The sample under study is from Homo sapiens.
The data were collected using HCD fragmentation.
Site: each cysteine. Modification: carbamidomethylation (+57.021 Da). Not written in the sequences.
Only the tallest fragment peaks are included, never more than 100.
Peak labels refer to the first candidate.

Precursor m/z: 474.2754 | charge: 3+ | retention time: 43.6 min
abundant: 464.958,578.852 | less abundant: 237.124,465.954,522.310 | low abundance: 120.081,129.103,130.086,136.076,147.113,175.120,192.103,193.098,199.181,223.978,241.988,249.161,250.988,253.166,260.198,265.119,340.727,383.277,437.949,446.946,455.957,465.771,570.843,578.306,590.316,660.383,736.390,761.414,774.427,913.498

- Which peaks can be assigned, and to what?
  175.120: y1
578.306: y4
774.427: y6
465.771: y7²⁺
522.310: y8²⁺
578.852: y9²⁺
660.383: y10²⁺
265.119: b2
913.498: y7-NH3
237.124: a2
383.277: internal-ILR
120.081: imm. F
136.076: imm. Y

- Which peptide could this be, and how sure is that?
  - TYILRPVFQQR (prob. 99%)

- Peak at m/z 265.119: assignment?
  Identity of m/z 265.119: b2 - the first 2 residues (TY), charge 1+.